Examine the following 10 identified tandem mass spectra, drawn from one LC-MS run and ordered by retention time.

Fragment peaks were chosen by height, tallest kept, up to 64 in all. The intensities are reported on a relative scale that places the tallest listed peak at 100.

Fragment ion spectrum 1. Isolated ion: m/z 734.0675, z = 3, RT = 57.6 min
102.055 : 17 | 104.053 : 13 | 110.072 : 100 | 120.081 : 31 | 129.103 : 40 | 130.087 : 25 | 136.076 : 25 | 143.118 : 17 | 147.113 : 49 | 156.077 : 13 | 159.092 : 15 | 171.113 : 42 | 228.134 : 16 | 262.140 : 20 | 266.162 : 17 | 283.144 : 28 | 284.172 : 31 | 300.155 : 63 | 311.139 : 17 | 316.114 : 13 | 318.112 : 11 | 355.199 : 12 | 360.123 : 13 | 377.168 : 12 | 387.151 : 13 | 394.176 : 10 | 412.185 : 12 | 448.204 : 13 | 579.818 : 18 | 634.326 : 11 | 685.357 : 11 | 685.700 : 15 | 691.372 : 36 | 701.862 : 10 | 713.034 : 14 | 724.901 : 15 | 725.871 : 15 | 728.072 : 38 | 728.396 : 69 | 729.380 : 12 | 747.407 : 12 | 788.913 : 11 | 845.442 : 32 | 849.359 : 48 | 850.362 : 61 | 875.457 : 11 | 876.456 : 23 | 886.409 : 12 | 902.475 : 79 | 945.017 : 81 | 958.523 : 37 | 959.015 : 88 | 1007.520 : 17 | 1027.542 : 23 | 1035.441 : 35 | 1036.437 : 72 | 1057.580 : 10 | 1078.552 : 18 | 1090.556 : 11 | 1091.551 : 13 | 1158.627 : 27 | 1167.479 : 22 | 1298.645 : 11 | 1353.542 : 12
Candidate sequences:
1) GRSAINEVVTREYTINIHK	90%
Modified residues: none
Share of listed intensity explained: 38%
Bonds covered: 6 of 18
Protein's organism: Mus musculus
Precursor neutral mass: 2199.181 Da
Matched peaks:
- 147.11: y1+
- 284.17: y2+
- 1027.54: b10+
- 788.91: b14++
- 845.44: b15++
- 902.48: b16++
- 959.02: b17++
- 129.10: y1-H2O+
- 130.09: y1-NH3+
- 266.16: y2-H2O+
- 729.38: b13-H2O++
- 728.07: prec-H2O+++
- 728.40: prec-NH3+++
- 102.06: Imm-E
- 110.07: Imm-H
- 136.08: Imm-Y
Apparently also in the isolation window: VAGYAAQLEQYQK [z=2] - b2+ 171.11, b3+ 228.13, y8+ 1007.52, y9+ 1078.55, y11+ 1298.65

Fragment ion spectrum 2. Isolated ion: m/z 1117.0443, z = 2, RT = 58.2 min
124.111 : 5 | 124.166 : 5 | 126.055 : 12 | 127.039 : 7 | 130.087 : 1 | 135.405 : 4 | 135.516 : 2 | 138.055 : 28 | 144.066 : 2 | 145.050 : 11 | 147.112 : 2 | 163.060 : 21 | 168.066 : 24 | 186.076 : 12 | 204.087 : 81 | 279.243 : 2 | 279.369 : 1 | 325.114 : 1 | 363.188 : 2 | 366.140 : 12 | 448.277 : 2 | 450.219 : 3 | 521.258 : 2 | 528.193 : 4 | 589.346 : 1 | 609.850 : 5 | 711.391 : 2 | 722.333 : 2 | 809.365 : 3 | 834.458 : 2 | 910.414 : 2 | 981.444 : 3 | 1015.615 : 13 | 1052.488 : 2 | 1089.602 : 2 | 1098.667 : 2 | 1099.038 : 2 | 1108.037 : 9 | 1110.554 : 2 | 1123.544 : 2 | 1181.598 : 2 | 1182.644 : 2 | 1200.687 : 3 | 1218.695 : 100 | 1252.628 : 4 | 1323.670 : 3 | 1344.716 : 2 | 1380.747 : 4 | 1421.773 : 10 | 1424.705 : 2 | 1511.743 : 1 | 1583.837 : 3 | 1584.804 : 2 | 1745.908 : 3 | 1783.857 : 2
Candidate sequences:
1) VFSVRGTSFEAAATSGGSASSEK	90%
Modified residues: none
Share of listed intensity explained: 12%
Bonds covered: 12 of 22
Protein's organism: Mus musculus
Precursor neutral mass: 2232.074 Da
Matched peaks:
- 147.11: y1+
- 363.19: y3+
- 450.22: y4+
- 521.26: y5+
- 722.33: y8+
- 809.37: y9+
- 910.41: y10+
- 981.44: y11+
- 1052.49: y12+
- 589.35: b5+
- 834.46: b8+
- 1110.55: b10+
- 1181.60: b11+
- 1252.63: b12+
- 1323.67: b13+
- 1424.71: b14+
- 1511.74: b15+
- 1783.86: b19+
- 130.09: y1-NH3+
- 1108.04: prec-H2O++

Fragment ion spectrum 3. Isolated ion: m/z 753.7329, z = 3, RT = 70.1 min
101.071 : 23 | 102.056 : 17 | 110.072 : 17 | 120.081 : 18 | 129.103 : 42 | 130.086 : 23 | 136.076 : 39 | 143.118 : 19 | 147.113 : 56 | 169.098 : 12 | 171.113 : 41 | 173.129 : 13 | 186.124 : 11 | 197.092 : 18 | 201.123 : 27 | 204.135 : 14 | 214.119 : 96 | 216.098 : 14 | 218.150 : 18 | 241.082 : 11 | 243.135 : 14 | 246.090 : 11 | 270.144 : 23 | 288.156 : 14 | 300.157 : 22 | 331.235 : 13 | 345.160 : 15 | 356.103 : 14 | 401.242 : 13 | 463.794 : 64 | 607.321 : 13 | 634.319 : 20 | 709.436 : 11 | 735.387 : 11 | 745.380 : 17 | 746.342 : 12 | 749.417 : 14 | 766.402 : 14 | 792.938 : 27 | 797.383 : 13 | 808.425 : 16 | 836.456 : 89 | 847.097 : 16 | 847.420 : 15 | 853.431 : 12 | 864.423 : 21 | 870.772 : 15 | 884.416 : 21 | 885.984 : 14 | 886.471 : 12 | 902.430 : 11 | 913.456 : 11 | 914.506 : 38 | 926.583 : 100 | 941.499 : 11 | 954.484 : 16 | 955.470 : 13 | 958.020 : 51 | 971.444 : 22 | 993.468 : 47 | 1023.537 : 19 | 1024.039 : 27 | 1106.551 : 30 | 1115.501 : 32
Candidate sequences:
1) VNMSGVSSSNGVVDPRATAVLAK	99%
Modified residues: none
Share of listed intensity explained: 50%
Bonds covered: 11 of 22
Precursor neutral mass: 2258.177 Da
Matched peaks:
- 147.11: y1+
- 218.15: y2+
- 331.24: y3+
- 926.58: y9+
- 463.79: y9++
- 749.42: y15++
- 792.94: y16++
- 836.46: y17++
- 885.98: y18++
- 914.51: y19++
- 958.02: y20++
- 1023.54: y21++
- 214.12: b2+
- 345.16: b3+
- 129.10: y1-H2O+
- 130.09: y1-NH3+
- 201.12: y2-NH3+
- 197.09: b2-NH3+
- 186.12: a2+
- 246.09: internal NM
- 1024.04: y21++ 13C
Apparently also in the isolation window: VAELEEEQSQGSSSYSDWVK [z=3] - b2+ 171.11, b3+ 300.16, y5+ 634.32, y6+ 797.38, y7+ 884.42, y8+ 971.44, y10+ 1115.50

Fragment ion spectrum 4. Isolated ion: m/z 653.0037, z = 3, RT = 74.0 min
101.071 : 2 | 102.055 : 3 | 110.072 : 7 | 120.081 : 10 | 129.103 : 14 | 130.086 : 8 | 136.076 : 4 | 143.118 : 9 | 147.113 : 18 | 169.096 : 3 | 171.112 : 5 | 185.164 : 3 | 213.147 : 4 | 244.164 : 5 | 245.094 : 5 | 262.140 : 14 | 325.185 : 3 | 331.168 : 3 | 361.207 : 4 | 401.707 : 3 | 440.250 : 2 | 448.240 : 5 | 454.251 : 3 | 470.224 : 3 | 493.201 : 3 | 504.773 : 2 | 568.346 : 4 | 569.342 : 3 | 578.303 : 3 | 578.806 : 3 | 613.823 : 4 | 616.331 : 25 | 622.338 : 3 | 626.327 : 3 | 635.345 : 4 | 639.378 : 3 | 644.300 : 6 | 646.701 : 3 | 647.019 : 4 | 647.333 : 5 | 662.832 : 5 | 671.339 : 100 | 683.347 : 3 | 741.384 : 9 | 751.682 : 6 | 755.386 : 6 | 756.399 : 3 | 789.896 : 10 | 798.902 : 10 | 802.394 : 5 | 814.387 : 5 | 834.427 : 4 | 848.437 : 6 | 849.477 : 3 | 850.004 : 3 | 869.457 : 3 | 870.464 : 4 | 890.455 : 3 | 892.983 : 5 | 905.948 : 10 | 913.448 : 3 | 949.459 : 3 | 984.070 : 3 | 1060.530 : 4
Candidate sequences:
1) RSRGFGFVTFADPASVDK	99%
Modified residues: none
Share of listed intensity explained: 66%
Bonds covered: 9 of 17
Protein's organism: Mus musculus
Precursor neutral mass: 1955.989 Da
Matched peaks:
- 147.11: y1+
- 262.14: y2+
- 361.21: y3+
- 448.24: y4+
- 616.33: y6+
- 802.39: y8+
- 401.71: y8++
- 949.46: y9+
- 454.25: b8++
- 504.77: b9++
- 578.30: b10++
- 613.82: b11++
- 671.34: b12++
- 755.39: b14++
- 798.90: b15++
- 848.44: b16++
- 905.95: b17++
- 129.10: y1-H2O+
- 130.09: y1-NH3+
- 890.46: b8-NH3+
- 662.83: b12-NH3++
- 789.90: b15-H2O++
- 647.33: prec-NH3+++
- 169.10: internal PA
- 470.22: internal PASVD
- 120.08: Imm-F
- 578.81: b10++ 13C

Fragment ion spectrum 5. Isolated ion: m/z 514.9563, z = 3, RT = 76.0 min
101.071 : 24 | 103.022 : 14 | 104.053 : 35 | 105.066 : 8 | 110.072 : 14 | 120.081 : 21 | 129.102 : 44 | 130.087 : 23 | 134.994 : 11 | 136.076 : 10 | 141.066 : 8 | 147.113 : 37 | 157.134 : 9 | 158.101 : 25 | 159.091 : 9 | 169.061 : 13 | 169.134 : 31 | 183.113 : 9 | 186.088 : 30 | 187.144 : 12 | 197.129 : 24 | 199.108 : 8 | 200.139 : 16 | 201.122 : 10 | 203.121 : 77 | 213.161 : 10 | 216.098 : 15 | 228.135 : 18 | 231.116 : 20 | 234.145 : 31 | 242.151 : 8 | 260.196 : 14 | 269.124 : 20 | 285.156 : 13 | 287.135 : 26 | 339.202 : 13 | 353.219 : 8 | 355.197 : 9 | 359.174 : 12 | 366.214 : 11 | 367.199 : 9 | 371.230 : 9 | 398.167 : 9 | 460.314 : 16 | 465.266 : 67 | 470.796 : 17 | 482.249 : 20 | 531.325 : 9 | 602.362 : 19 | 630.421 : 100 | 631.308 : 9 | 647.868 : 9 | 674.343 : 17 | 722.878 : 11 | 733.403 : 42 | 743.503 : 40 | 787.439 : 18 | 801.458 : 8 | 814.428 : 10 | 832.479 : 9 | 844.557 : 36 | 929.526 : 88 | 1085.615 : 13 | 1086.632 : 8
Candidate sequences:
1) MVQVGVPVMAIRDK	99%
Modified residues: none
Share of listed intensity explained: 41%
Bonds covered: 9 of 13
Protein's organism: Mus musculus
Precursor neutral mass: 1541.847 Da
Matched peaks:
- 147.11: y1+
- 531.33: y4+
- 602.36: y5+
- 733.40: y6+
- 832.48: y7+
- 929.53: y8+
- 465.27: y8++
- 1085.62: y10+
- 231.12: b2+
- 359.17: b3+
- 129.10: y1-H2O+
- 130.09: y1-NH3+
- 647.87: y12-H2O++
- 203.12: a2+
- 285.16: internal QVG
- 353.22: internal VGVP
- 101.07: Imm-Q
- 104.05: Imm-M
Apparently also in the isolation window: ANTIGISLIK [z=2] - b2+ 186.09, y2+ 260.20, b3+ 287.14, y4+ 460.31, y6+ 630.42, y7+ 743.50

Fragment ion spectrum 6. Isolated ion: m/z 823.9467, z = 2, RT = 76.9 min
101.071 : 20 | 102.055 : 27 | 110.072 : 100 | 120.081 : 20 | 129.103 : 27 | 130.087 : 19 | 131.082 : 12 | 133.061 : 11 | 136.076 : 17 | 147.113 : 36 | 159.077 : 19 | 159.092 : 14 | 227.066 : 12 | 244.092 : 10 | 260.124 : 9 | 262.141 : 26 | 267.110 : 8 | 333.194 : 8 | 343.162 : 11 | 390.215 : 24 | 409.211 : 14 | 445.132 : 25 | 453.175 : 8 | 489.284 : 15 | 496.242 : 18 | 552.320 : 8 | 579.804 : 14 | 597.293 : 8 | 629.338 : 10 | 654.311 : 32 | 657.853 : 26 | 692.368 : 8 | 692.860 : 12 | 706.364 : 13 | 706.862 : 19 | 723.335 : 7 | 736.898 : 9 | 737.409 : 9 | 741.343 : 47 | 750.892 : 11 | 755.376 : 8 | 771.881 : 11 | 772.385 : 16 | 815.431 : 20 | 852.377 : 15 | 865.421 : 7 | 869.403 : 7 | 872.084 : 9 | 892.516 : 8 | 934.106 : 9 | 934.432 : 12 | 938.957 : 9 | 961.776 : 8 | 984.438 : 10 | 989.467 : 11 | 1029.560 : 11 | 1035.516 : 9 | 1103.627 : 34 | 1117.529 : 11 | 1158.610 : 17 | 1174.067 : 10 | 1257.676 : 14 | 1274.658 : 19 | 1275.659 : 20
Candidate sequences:
1) FAYLGRLAHEVGWK	90%
Modified residues: none
Share of listed intensity explained: 43%
Bonds covered: 6 of 13
Precursor neutral mass: 1645.879 Da
Matched peaks:
- 147.11: y1+
- 333.19: y2+
- 390.22: y3+
- 489.28: y4+
- 755.38: y6+
- 892.52: b8+
- 1029.56: b9+
- 1158.61: b10+
- 579.80: b10++
- 1257.68: b11+
- 629.34: b11++
- 657.85: b12++
- 750.89: b13++
- 129.10: y1-H2O+
- 130.09: y1-NH3+
- 815.43: prec-NH3++
- 102.06: Imm-E
- 110.07: Imm-H
- 120.08: Imm-F
- 136.08: Imm-Y
- 159.09: Imm-W
Apparently also in the isolation window: TGTLTQNRMTVAHMWFDNQIHEADTTEDQSGTSFDK [z=5] - b2+ 159.08, b3+ 260.12, y2+ 262.14, y3+ 409.21, y4+ 496.24, y5+ 597.29, y6+ 654.31, y7+ 741.34, y8+ 869.40, b12+ 1274.66

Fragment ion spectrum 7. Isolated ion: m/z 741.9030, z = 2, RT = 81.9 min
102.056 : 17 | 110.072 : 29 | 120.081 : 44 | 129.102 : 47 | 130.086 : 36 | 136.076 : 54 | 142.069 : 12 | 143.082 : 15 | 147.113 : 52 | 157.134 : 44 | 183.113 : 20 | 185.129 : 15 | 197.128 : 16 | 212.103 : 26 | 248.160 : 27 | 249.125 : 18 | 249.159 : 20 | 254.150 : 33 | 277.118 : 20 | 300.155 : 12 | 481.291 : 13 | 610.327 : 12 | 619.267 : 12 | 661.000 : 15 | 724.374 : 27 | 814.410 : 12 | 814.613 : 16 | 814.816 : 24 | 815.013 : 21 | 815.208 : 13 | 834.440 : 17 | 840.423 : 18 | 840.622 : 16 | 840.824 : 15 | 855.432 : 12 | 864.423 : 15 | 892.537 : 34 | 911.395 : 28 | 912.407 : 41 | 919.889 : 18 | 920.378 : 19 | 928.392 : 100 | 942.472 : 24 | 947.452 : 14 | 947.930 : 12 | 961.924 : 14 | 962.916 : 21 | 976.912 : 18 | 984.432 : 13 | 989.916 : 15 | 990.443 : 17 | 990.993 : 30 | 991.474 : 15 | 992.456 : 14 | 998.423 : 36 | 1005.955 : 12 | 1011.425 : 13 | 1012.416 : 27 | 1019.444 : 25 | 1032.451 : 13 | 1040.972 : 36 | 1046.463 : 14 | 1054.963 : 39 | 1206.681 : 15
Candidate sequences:
1) FENSIESLRLFK	90%
Modified residues: none
Share of listed intensity explained: 19%
Bonds covered: 3 of 11
Protein's organism: Mus musculus
Precursor neutral mass: 1481.791 Da
Matched peaks:
- 147.11: y1+
- 892.54: y7+
- 1206.68: y10+
- 277.12: b2+
- 129.10: y1-H2O+
- 130.09: y1-NH3+
- 249.13: a2+
- 102.06: Imm-E
- 120.08: Imm-F

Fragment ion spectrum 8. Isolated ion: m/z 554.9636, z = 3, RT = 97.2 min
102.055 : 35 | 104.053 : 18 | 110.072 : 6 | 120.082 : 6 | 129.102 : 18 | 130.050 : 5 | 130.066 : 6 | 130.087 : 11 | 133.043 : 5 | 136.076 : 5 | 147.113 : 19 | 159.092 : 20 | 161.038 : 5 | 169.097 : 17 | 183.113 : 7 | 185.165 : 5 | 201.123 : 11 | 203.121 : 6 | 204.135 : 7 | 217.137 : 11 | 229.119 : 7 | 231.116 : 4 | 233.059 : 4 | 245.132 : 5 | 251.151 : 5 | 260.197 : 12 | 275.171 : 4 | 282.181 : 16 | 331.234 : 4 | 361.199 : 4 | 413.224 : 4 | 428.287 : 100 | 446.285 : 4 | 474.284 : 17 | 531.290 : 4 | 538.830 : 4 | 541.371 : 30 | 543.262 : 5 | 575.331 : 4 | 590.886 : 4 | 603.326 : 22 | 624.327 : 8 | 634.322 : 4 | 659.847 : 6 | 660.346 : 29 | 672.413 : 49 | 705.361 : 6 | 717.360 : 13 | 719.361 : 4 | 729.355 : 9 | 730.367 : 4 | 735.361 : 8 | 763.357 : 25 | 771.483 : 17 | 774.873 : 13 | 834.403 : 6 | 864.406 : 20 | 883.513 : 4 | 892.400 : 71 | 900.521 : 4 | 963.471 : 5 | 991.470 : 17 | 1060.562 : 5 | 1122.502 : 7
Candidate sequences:
1) RFGLEGCEVMIPALK	99%
Modified residues: none
Share of listed intensity explained: 80%
Bonds covered: 12 of 14
Protein's organism: Mus musculus
Precursor neutral mass: 1661.869 Da
Matched peaks:
- 147.11: y1+
- 260.20: y2+
- 331.23: y3+
- 428.29: y4+
- 541.37: y5+
- 672.41: y6+
- 771.48: y7+
- 900.52: y8+
- 1060.56: y10+
- 361.20: b3+
- 474.28: b4+
- 603.33: b5+
- 660.35: b6+
- 763.36: b7+
- 892.40: b8+
- 991.47: b9+
- 1122.50: b10+
- 129.10: y1-H2O+
- 130.09: y1-NH3+
- 446.29: a4+
- 575.33: a5+
- 735.36: a7+
- 864.41: a8+
- 963.47: a9+
- 133.04: internal GC-CO
- 161.04: internal GC
- 169.10: internal PA
- 201.12: internal EV-CO
- 203.12: internal VM-CO
- 217.14: internal MI-CO
- 229.12: internal EV
- 231.12: internal VM
- 233.06: internal CE
- 245.13: internal MI
- 282.18: internal IPA
- 413.22: internal MIPA
- 102.06: Imm-E
- 104.05: Imm-M
- 120.08: Imm-F

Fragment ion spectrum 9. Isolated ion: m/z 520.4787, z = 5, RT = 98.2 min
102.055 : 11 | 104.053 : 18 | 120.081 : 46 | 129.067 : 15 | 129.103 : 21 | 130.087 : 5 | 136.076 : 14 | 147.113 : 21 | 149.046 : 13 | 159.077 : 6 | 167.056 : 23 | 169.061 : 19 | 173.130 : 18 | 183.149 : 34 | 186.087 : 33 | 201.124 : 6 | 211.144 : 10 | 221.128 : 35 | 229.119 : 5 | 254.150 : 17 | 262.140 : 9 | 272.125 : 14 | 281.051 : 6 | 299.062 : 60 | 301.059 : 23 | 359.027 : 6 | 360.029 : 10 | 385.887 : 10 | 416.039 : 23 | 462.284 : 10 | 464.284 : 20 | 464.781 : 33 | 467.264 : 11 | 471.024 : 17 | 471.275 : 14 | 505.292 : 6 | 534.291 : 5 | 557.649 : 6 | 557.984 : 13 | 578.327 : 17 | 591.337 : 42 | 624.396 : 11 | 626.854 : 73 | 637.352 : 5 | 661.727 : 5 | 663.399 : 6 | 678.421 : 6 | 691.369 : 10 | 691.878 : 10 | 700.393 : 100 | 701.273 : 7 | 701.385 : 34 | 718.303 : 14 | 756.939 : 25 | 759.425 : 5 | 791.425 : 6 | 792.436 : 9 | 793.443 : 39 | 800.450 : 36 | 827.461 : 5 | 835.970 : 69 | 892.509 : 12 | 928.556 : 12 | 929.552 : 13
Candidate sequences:
1) GQETSTNPIASIFAWSRGLAHRAK	90%
Modified residues: none
Share of listed intensity explained: 50%
Bonds covered: 10 of 23
Protein's organism: Mus musculus
Precursor neutral mass: 2597.357 Da
Matched peaks:
- 147.11: y1+
- 591.34: y10++
- 626.85: y11++
- 700.39: y12++
- 467.26: y12+++
- 756.94: y13++
- 800.45: y14++
- 835.97: y15++
- 557.65: y15+++
- 892.51: y16++
- 186.09: b2+
- 718.30: b7+
- 129.10: y1-H2O+
- 130.09: y1-NH3+
- 201.12: y2-NH3+
- 691.88: y12-NH3++
- 827.46: y15-NH3++
- 169.06: b2-NH3+
- 701.27: b7-NH3+
- 159.08: internal AS
- 183.15: internal PI-CO
- 211.14: internal PI
- 102.06: Imm-E
- 120.08: Imm-F

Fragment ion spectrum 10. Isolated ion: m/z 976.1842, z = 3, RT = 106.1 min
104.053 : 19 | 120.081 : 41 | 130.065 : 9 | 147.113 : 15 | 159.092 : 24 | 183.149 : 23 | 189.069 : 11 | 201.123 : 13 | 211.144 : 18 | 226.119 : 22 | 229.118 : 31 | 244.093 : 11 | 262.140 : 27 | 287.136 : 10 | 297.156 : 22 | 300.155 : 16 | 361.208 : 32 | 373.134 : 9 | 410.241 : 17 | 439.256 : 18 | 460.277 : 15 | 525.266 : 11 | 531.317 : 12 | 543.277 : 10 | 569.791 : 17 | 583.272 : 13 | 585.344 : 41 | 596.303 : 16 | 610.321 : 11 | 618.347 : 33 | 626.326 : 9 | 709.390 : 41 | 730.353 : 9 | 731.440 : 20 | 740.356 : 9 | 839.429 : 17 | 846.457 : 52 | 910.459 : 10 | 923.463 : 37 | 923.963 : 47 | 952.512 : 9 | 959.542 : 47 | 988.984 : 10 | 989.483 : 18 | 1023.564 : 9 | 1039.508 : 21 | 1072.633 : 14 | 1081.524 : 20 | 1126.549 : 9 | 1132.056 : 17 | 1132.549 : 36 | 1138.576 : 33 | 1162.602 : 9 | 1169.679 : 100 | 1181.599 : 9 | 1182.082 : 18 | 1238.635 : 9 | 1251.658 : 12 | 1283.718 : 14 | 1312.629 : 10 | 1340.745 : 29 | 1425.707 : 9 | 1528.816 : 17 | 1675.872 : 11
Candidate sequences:
1) VEAPQALSENVLFGMGNPLLDISAVVDK	99%
Modified residues: none
Share of listed intensity explained: 65%
Bonds covered: 21 of 27
Protein's organism: Mus musculus
Precursor neutral mass: 2925.531 Da
Matched peaks:
- 147.11: y1+
- 262.14: y2+
- 361.21: y3+
- 460.28: y4+
- 531.32: y5+
- 618.35: y6+
- 846.46: y8+
- 959.54: y9+
- 1072.63: y10+
- 1169.68: y11+
- 585.34: y11++
- 1283.72: y12+
- 1340.75: y13+
- 1528.82: y15+
- 1675.87: y16+
- 229.12: b2+
- 300.16: b3+
- 525.27: b5+
- 596.30: b6+
- 709.39: b7+
- 1039.51: b10+
- 1138.58: b11+
- 1251.66: b12+
- 201.12: a2+
- 183.15: internal PL-CO
- 189.07: internal GM
- 211.14: internal PL
- 226.12: internal PQ
- 244.09: internal EN
- 297.16: internal APQ
- 410.24: internal PQAL
- 439.26: internal PLLD
- 104.05: Imm-M
- 120.08: Imm-F

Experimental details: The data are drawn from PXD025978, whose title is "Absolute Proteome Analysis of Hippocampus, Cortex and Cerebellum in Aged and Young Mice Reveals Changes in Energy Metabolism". This sample is of Mus musculus origin. The digest was prepared with trypsin. The spectra come from Q Exactive HF, and fragmentation was by HCD.